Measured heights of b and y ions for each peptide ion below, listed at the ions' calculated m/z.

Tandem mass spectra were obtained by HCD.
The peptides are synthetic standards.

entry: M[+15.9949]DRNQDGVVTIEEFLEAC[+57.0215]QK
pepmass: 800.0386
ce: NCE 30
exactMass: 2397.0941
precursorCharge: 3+
MZ: [147.113,275.171,417.164,435.202,466.698,506.239,516.232,566.756,623.298,635.282,661.272,687.820,748.366,752.341,776.299,833.321,895.434,932.389,1024.477,1031.458,1132.505,1153.519,1245.589,1266.604,1367.651,1374.632]
i: [169,92,279,661,389,735,244,420,57,735,63,127,554,136,244,389,566,999,478,603,243,699,99,189,236,71]
ann: ["y1","y2","b7++","y3","b8++","y4","b9++","b10++","b11++","y5","b5","b12++","y6","b13++","b6","b7","y7","b8","y8","b9","b10","y9","b11","y10","y11","b12"]

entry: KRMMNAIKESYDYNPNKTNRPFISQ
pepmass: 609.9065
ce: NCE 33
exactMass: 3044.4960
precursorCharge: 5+
MZ: [147.076,234.108,366.686,423.228,431.233,487.275,489.908,551.797,565.281,595.313,651.352,732.364,734.358,734.359,815.889,845.448,872.911]
i: [999,113,42,64,43,74,86,80,42,82,122,251,393,393,278,258,220]
ann: ["y1","y2","b6++","b7++","y7++","b8++","b12+++","b9++","y14+++","b10++","y11++","b6","b12++","y18+++","b13++","b7","b14++"]

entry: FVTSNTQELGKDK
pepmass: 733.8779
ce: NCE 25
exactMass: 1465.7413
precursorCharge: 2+
MZ: [147.113,247.144,262.140,348.192,390.235,435.224,447.256,516.770,549.267,560.286,610.810,650.314,660.344,689.383,778.373,817.441,907.416,918.489,1020.500,1032.532,1077.521,1119.564,1205.616,1220.612,1319.680,1320.643]
i: [51,333,100,101,25,14,154,28,19,77,999,23,148,79,7,58,30,142,36,137,7,216,15,665,12,54]
ann: ["y1","b2","y2","b3","y3","b4","y4","y9++","b5","y10++","y11++","b6","y12++","y6","b7","y7","b8","y8","b9","y9","b10","y10","b11","y11","y12","b12"]

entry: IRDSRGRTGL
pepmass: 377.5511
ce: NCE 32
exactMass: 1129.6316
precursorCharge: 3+
MZ: [132.102,270.192,373.717,385.219,431.230,503.294]
i: [158,240,999,520,495,259]
ann: ["y1","b2","y7++","b3","y8++","y5"]

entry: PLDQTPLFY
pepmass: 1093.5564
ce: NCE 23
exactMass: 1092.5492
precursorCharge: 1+
MZ: [211.144,326.171,329.150,454.230,539.286,555.277,640.334,652.330,765.414,768.393,883.420,912.483,996.504]
i: [23,58,35,102,540,999,131,48,260,39,30,782,7]
ann: ["b2","b3","y2","b4","y4","b5","y5","b6","b7","y6","y7","b8","y8"]

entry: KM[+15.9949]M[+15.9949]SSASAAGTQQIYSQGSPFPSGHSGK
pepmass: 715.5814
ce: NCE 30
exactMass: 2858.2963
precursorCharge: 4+
MZ: [147.113,204.134,291.166,335.169,353.174,378.157,449.194,457.230,485.247,656.287,668.274,669.331,712.829,718.334,755.306,774.876,816.400,826.343,838.905,897.380,913.453,954.402,1000.485,1017.487,1057.506,1185.565,1272.597,1435.660]
i: [215,126,154,235,151,136,113,436,101,99,213,999,135,320,236,312,151,397,186,186,780,186,104,218,395,158,118,118]
ann: ["y1","y2","y3","y7++","y11+++","b7++","b9++","y9++","y5","b13++","b6","y7","b14++","y14++","b7","y15++","y8","b8","y16++","b9","y9","b10","y10","y20++","y11","y12","y13","y14"]